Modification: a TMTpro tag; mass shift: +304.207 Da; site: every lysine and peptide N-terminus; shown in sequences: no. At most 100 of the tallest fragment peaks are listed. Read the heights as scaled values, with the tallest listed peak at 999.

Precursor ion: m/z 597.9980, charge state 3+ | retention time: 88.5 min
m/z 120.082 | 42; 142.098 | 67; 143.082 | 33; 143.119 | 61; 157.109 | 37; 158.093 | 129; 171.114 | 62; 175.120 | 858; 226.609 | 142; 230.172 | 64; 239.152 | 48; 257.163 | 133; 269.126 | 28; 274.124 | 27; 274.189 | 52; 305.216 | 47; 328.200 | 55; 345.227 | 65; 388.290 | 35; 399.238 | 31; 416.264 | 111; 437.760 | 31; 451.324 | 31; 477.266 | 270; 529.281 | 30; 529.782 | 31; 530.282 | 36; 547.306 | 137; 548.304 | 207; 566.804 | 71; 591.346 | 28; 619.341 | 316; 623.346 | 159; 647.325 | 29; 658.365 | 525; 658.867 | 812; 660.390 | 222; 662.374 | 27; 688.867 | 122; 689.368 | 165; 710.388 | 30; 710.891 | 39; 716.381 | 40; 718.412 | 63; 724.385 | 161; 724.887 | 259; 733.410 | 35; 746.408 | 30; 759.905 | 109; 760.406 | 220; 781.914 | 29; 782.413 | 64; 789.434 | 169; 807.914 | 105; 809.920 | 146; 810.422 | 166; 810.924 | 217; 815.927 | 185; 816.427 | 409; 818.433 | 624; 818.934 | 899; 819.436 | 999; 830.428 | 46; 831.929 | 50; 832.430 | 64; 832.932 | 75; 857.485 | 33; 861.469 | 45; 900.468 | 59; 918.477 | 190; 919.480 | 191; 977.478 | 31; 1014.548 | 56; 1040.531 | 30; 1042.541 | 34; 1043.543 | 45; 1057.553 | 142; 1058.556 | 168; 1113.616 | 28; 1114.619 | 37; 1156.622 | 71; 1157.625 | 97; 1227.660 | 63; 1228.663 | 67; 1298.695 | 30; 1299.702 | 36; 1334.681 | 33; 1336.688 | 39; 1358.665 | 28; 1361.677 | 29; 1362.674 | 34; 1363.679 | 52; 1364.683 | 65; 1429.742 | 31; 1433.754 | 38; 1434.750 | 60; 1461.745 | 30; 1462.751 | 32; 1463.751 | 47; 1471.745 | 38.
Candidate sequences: {"GDAAVREELMAAVR": "99%"}
PTMs: only the fixed ones; Chemical formula: C69[13C]7H131N21[15N]2O24S; Intensity explained: 52%; Bond coverage: 12 of 13; Order not shown by the fragments: G1-D2
Assignments:
y1-H2O: 157.109
y1-NH3: 158.093
y1: 175.120
y2-NH3: 257.163
int(MAA): 274.124
y2: 274.189
whole tag: 305.216
y3-NH3: 328.200
y3: 345.227
y4-NH3: 399.238
y4: 416.264
b6++: 437.760
b2: 477.266
y9-NH3++: 529.281
y9-NH3++ iso1: 529.782
y5-NH3: 530.282
y5: 547.306
b3: 548.304
b8++: 566.804
a4: 591.346
b4: 619.341
b9++: 623.346
y12++: 658.365
y12++ iso1: 658.867
y6: 660.390
b10++: 688.867
b10++ iso1: 689.368
b5: 718.412
b11++: 724.385
b11++ iso1: 724.887
b12++: 759.905
y7: 789.434
b6-NH3: 857.485
y8-H2O: 900.468
y8: 918.477
y8 iso1: 919.480
y9-NH3: 1057.553
y9-NH3 iso1: 1058.556
y10-NH3: 1156.622
y10-NH3 iso1: 1157.625
b9-NH3: 1228.663
y12-NH3: 1298.695
y12-NH3 iso1: 1299.702
b11-H2O: 1429.742

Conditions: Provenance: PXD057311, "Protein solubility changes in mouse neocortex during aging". Species sampled: Mus musculus. Sample details: run type: fraction series; material: neocortex; fraction: basic pH fraction 54. Enzyme used for proteolysis: trypsin. The fragmentation method was HCD, and the measurements were made on Orbitrap Exploris 480.